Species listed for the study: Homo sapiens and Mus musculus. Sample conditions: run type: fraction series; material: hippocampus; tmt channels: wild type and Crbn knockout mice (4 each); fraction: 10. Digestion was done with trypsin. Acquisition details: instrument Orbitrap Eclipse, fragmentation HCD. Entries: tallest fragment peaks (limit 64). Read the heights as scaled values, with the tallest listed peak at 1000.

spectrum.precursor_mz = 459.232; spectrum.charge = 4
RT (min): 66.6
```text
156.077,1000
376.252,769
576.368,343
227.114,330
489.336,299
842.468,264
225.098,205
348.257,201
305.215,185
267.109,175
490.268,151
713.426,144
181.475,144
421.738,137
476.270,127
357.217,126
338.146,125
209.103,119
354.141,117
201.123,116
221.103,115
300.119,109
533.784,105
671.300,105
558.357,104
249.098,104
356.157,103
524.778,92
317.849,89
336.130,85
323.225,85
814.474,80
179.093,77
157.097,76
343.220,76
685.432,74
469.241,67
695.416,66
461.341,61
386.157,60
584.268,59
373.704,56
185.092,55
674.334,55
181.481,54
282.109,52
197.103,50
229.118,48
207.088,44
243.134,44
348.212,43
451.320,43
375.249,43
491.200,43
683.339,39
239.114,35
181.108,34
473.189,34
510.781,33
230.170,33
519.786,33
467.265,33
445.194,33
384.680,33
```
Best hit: [TMTpro]-AISHEHSPSDLEAH (confidence 0.99)
Share of listed intensity explained: 85%
Cleavages seen: 13 of 13
Assigned peaks: 156.077 [y1], 157.097 [int SP-CO], 185.092 [int SP], 197.103 [int SH-CO], 201.123 [int IS], 207.088 [int SH-H2O], 209.103 [y2-H2O], 225.098 [int SH], 227.114 [y2], 229.118 [int DL], 239.114 [int HE-CO], 243.134 [int LE], 249.098 [int HE-H2O], 267.109 [int HE], 282.109 [int PSD-H2O], 300.119 [int PSD], 305.215 [intact tag], 336.130 [int SHE-H2O], 338.146 [y3-H2O], 348.212 [b4-H2O^2], 348.257 [a1], 354.141 [int SHE], 356.157 [y3], 357.217 [b4^2], 376.252 [b1], 384.680 [y7^2], 421.738 [b5^2], 445.194 [int SDLE], 461.341 [a2], 469.241 [y4], 489.336 [b2], 490.268 [b6^2], 491.200 [int SHEH], 524.778 [b7-H2O^2], 533.784 [b7^2], 558.357 [b3-H2O], 576.368 [b3], 584.268 [y5], 671.300 [y6], 674.334 [b10-H2O^2], 683.339 [b10^2], 685.432 [a4], 695.416 [b4-H2O], 713.426 [b4], 814.474 [a5], 842.468 [b5]